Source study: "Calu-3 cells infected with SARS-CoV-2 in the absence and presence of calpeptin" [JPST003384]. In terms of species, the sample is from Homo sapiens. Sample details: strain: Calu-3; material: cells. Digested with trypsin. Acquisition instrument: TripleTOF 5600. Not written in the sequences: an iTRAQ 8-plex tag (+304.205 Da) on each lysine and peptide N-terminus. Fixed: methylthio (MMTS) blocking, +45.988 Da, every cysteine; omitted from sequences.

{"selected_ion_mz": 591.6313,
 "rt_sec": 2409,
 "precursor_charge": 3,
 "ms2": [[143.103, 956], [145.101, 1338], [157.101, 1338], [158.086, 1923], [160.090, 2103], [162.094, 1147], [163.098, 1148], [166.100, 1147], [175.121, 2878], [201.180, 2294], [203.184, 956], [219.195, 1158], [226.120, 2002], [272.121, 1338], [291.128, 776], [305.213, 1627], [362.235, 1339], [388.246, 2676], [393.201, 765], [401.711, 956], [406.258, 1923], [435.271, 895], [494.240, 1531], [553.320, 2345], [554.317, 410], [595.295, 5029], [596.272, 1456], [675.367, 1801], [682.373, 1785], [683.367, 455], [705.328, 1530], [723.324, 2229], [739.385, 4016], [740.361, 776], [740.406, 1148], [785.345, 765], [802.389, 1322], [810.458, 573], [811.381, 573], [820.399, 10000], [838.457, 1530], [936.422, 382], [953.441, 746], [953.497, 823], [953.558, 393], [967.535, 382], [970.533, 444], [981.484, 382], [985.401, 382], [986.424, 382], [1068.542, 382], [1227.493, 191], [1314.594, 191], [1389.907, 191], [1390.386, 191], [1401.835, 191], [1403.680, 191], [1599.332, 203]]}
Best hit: TFEGVDPQTTSMR, 99%
Modified residues: only the fixed ones
Mass error: +0.2 ppm
Share of listed intensity explained: 49%
Backbone bonds with an ion: 9 of 12
Neutral mass: 1771.872 Da
Order taken from the database: P7-Q8, T10-M12
Explained peaks:
y1	175.121
y4	494.240
y5	595.295
y7	820.399
b1	406.258
b2	553.320
b3	682.373
b4	739.385
b5	838.457
b6	953.497
y6-H2O	705.328
y7-H2O	802.389
internal PQ	226.120
tag ion	305.213